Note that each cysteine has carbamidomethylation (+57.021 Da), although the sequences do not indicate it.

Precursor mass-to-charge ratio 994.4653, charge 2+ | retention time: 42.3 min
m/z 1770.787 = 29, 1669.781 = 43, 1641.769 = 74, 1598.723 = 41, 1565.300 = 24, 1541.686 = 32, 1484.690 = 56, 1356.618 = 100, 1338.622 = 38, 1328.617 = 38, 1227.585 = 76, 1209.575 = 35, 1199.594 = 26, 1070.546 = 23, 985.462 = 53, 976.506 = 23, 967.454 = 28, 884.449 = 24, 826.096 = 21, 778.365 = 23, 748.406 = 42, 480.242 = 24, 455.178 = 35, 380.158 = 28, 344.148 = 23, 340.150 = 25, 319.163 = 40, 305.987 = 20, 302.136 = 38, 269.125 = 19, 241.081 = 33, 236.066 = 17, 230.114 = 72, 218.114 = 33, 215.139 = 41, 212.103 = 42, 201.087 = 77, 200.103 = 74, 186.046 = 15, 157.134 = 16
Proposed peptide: ELDDLNERLEEQGGATQA [90%]
Modified residues: none; Theoretical neutral mass: 1986.9130 Da; Precursor mass error: +1.5 ppm; Explained intensity: 74%; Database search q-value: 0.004; Observed mass: 1986.916 Da
Explained peaks:
200.103 y2-H2O
201.087 y2-NH3
212.103 internal TQ-H2O
215.139 a2
218.114 y2
230.114 internal TQ
302.136 y3-NH3
319.163 y3
340.150 b3-H2O
344.148 internal LDD
455.178 b4-H2O
967.454 b8-H2O
985.462 b8
1199.594 a10
1209.575 b10-H2O
1227.585 b10
1338.622 b11-H2O
1356.618 b11
1484.690 b12
1541.686 b13
1598.723 b14
1641.769 a15
1669.781 b15
1770.787 b16

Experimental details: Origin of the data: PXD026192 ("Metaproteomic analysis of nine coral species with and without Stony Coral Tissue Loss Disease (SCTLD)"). Proteolysis: trypsin. Acquisition was done on Orbitrap Fusion Lumos.